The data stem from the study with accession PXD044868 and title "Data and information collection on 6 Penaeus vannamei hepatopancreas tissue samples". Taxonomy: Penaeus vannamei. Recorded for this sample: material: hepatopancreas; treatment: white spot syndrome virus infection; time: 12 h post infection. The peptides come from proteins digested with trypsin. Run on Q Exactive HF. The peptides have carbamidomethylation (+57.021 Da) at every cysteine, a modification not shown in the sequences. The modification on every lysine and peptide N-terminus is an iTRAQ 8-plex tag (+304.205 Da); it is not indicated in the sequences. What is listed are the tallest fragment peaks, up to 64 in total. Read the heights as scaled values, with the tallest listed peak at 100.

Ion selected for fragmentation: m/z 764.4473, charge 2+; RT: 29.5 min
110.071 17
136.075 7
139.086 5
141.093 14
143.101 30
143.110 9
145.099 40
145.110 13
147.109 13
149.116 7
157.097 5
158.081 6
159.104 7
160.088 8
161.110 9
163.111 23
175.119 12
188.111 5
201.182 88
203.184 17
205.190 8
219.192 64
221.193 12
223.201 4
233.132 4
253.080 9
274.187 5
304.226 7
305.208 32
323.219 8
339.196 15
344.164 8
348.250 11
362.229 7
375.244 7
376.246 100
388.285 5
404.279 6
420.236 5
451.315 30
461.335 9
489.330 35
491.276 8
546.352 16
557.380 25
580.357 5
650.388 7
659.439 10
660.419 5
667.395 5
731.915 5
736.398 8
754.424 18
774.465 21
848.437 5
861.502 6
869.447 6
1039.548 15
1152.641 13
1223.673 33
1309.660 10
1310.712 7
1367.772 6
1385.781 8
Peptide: AIGLDSSEK
Est. probability: 99%
Mods: only the fixed ones | Formula: C52[13C]14H114N16[15N]2O22 | Calculated mass: 1526.8765 Da | Mass error: +2.3 ppm | Bond coverage: 8 of 8 | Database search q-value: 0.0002 | Residues the ladder does not order: none
Fragment matches: 305.208 is intact tag; 348.250 is a1; 376.246 is b1; 451.315 is y1; 461.335 is a2; 489.330 is b2; 546.352 is b3; 580.357 is y2; 659.439 is b4; 667.395 is y3; 736.398 is y4-H2O; 754.424 is y4; 774.465 is b5; 861.502 is b6; 869.447 is y5; 1039.548 is y7; 1152.641 is y8